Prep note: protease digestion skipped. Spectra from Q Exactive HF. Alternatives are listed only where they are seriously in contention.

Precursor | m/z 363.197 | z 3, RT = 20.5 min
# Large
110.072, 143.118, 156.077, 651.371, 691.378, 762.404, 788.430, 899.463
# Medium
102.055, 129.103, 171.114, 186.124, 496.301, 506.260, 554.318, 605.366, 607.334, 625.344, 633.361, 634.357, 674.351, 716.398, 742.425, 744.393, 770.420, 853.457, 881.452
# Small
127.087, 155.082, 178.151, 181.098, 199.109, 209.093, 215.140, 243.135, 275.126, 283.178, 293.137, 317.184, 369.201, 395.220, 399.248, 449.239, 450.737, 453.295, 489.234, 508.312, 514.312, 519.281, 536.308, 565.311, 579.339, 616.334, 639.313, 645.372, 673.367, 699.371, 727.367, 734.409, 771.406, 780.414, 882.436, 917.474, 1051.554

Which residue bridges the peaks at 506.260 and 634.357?
The observed gap, 128.097, agrees with the residue mass of lysine (K), 128.095.

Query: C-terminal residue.
H, histidine.

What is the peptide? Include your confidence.
#1 GLEPGKGRHH	99%

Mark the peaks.
y1 +H 156.077
y2 +H 293.137
y3 +R 449.239
y4 +G 506.260
y5 +K 634.357
y6 +G 691.378
y7 +P 788.430
y8 +E 917.474
b2 +GL 171.114
y2-H2O 275.126
y4-NH3 489.234
y6-NH3 674.351
y7-NH3 771.406
y8-H2O 899.463
a2 143.118
internal PG-CO 127.087
internal PG 155.082
internal GK 186.124
internal LE-CO 215.140
internal LE 243.135
internal PGK 283.178
internal GKGR 399.248
internal PGKGR 496.301
internal PGKGRH 633.361
immonium E 102.055
immonium H 110.072

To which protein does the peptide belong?
Secretogranin-1 (CHGB, P05060), residues 410 to 419.

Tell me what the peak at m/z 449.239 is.
It is y3 at m/z 449.239: the last 3 residues (RHH), charge 1+.